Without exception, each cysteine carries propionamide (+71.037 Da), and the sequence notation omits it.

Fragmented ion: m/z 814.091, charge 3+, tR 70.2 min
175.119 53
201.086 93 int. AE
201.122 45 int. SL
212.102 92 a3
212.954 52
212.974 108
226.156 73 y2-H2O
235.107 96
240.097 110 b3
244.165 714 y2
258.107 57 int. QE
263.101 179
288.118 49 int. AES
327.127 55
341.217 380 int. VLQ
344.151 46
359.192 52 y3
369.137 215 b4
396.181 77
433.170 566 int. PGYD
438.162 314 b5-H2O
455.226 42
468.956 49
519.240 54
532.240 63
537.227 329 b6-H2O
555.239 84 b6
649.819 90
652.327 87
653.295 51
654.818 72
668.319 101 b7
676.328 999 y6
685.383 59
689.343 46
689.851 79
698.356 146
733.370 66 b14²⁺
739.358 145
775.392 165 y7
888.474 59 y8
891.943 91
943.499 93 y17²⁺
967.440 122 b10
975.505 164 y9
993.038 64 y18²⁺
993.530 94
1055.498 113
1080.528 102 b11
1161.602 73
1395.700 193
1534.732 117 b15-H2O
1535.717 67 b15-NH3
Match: (pyro)-QGAESVLQNGLKQESLVPGYDPK
Certainty: 0.90
Calculated monoisotopic mass: 2439.2282 Da
Matched intensity: 71%
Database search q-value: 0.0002
Protein match: Sodium-coupled monocarboxylate transporter 2 (SLC5A12, A7MBD8)
Protein positions: 580-602
Organism: Bos taurus
Stretches of unproven order: Q1-A3, Q8-G10, K12-E14, P18-Y20, P22-K23

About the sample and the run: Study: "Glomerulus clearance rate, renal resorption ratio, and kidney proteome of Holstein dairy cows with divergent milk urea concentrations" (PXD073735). The sample material stems from Bos taurus. Conditions of this sample: strain: German Holstein; material: kidney cortex and medulla; medium: total mixed ration, 15% crude protein. Digestion of the proteins employed trypsin. Measurements were performed with Q Exactive HF as the instrument.